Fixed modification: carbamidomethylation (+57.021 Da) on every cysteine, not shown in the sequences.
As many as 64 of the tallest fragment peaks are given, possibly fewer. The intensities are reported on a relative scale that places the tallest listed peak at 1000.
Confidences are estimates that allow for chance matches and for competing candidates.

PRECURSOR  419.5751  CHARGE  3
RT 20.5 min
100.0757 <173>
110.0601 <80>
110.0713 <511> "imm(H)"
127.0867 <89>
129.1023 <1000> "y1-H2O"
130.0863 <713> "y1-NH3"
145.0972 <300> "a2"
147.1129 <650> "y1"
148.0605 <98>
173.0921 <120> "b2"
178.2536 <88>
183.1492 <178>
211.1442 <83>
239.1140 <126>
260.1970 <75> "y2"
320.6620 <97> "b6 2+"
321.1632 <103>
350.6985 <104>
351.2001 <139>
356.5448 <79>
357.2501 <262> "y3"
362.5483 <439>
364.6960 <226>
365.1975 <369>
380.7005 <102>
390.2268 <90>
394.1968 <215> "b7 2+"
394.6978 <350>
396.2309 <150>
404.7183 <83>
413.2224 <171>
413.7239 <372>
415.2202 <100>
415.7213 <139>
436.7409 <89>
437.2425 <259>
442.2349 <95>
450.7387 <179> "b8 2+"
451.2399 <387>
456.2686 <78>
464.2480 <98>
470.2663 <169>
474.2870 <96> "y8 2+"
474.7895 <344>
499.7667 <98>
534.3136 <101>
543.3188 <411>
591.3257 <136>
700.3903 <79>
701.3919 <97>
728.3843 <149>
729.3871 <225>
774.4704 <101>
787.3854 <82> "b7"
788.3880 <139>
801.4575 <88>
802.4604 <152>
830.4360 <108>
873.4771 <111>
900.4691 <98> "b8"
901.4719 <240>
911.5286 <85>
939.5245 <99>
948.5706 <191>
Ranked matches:
1. ATHSSRFIPLK (firm, 99%)
Mods: none | Elemental formula: C57H93N17O15 | Calculated mass: 1255.7037 Da | Mass error: -0.2 ppm | Matched intensity: 35% | Bonds covered: 7 of 10 | Protein: Small ribosomal subunit protein uS19 (RPS15, P62841) | Location: 135-145 | Species: Homo sapiens | Precursor neutral mass: 1255.703 Da | Residues whose order the peaks leave open: A1-T2, S4-R6

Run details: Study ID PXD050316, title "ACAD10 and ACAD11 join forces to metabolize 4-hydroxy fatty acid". The sample material stems from Homo sapiens. Recorded for this sample: material: cell lysate affinity pull-down; extract: anti-HA pull-down. Proteins were digested with Glu-C. Measured on Orbitrap Fusion Lumos (HCD).